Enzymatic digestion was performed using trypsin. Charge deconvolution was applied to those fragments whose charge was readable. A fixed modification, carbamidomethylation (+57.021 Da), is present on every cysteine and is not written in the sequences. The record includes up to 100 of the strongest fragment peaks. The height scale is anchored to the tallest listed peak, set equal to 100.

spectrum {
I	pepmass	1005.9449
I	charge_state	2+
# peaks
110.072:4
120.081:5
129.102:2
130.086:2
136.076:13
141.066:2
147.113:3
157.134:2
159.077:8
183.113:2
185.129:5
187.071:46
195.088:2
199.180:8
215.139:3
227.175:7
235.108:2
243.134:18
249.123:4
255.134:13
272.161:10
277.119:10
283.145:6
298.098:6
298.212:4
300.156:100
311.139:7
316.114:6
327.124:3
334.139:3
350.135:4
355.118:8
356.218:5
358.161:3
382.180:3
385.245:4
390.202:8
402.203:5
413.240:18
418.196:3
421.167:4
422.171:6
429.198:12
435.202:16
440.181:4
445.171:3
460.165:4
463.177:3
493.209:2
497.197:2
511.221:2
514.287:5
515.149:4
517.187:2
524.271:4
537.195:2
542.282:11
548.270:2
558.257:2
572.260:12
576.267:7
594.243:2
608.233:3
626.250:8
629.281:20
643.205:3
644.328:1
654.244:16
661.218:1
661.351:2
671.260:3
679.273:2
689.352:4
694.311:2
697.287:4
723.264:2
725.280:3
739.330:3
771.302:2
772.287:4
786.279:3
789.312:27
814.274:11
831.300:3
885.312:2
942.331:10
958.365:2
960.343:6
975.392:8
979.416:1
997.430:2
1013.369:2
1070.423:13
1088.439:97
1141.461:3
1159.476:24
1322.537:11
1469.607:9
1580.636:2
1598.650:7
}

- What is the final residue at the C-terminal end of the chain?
  K, that is, lysine.

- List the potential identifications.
  DALIEFYAP(ox)WCGHCQK
ID confidence: 85%
Also possible: -

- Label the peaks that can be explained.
  110.072 Imm-H, 120.081 Imm-F, 129.102 y1-H2O, 130.086 y1-NH3, 136.076 Imm-Y, 147.113 y1, 157.134 int(AL-CO), 159.077 a2, 185.129 int(AL), 187.071 b2, 195.088 int(GH), 199.180 int(LI-CO), 215.139 int(IE-CO), 227.175 int(LI), 235.108 int(YA), 243.134 int(IE), 249.123 int(EF-CO), 272.161 a3, 277.119 int(EF), 283.145 int(FY-CO), 298.098 int(HC), 298.212 int(ALI), 300.156 b3, 311.139 int(FY), 355.118 int(CGH), 356.218 int(LIE), 385.245 a4, 390.202 int(IEF), 413.240 b4, 422.171 int(EFY-H2O), 435.202 y3, 440.181 int(EFY), 460.165 int(P(ox)WC), 511.221 int(EFYA), 514.287 a5, 515.149 int(CGHC), 517.187 int(P(ox)WCG), 524.271 b5-H2O, 542.282 b5, 572.260 y4, 629.281 y5, 654.244 int(P(ox)WCGH), 661.351 a6, 689.352 b6, 772.287 y6-NH3, 789.312 y6, 814.274 int(P(ox)WCGHC), 958.365 y7-NH3, 975.392 y7, 997.430 p-NH3 2+, 1088.439 y8, 1159.476 y9, 1322.537 y10, 1469.607 y11, 1580.636 y12-H2O, 1598.650 y12

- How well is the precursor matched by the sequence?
  The calculated m/z equals 1005.9455; accordingly, the error equals -0.6 ppm.